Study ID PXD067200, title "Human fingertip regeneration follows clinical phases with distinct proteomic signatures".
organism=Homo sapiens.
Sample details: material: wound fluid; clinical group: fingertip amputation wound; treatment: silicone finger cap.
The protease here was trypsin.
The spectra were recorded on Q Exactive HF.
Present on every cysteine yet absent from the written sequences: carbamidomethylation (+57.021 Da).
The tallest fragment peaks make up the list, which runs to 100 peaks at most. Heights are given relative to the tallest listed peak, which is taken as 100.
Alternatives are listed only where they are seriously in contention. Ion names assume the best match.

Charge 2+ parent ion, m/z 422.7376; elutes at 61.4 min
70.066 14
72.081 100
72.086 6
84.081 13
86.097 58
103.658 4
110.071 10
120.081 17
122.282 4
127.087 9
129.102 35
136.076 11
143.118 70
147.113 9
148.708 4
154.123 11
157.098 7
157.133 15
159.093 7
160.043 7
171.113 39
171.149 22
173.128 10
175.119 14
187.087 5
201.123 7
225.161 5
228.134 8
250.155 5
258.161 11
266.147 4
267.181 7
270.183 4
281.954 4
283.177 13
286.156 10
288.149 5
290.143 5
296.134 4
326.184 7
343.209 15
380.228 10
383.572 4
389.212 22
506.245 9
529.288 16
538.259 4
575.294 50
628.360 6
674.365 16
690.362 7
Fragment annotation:
- y1, 175.119
- y2, 290.143
- y3, 389.212
- y4, 575.294
- y4^2+, 288.149
- y5, 674.365
- b2, 171.113
- b3, 270.183
- a2, 143.118
- int. VW-CO, 258.161
- int. VW, 286.156
- V immonium, 72.081
- L/I immonium, 86.097
- W immonium, 159.093
Suggested sequence: GLVWVS[Formyl]R
Match probability: 0.90
Formula: C39H61N11O10
Mass error: +0.4 ppm
Protein match: Immunoglobulin heavy variable 3-74 (IGHV3-74, A0A0B4J1X5)
Position in protein: 63-69
Observed mass: 843.461 Da
Order not fixed by the main ion series: G1-L2